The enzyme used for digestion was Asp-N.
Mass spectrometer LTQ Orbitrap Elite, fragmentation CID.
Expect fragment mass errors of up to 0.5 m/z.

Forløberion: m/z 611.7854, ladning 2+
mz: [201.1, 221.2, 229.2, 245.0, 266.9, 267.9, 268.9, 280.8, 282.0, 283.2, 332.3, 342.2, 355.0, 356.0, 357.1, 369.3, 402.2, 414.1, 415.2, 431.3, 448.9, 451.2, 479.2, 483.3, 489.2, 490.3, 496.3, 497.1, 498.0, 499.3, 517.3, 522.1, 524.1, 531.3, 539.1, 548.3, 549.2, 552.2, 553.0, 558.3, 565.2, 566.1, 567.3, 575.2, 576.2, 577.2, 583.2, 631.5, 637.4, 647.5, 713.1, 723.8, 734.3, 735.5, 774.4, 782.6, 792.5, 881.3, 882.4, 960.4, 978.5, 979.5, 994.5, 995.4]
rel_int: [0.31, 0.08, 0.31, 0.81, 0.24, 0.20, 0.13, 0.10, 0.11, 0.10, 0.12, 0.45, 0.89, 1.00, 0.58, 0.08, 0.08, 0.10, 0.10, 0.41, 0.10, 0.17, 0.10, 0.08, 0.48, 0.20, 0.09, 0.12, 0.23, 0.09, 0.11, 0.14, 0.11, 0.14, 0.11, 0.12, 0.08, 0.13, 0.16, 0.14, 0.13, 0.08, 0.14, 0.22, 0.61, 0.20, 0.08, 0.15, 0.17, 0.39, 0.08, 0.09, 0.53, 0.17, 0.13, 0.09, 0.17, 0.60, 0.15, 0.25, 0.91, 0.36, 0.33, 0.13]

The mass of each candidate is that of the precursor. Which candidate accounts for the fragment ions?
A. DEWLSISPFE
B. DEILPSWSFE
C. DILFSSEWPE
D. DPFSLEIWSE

Best fit: C
b and y ions matched: 6 for A, 2 for B, 12 for C and 0 for D.

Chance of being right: 0.99
Peak identities:
  201.1 a2
  229.2 b2
  245.0 y2
  342.2 b3
  431.3 y3
  489.2 b4
  490.3 b4+i
  558.3 b5-H2O
  576.2 b5
  577.2 b5+i
  647.5 y5
  734.3 y6
  774.4 b7-H2O
  792.5 b7
  881.3 y7
  882.4 y7+i
  960.4 b8-H2O
  978.5 b8
  979.5 b8+i
  994.5 y8
  995.4 y8+i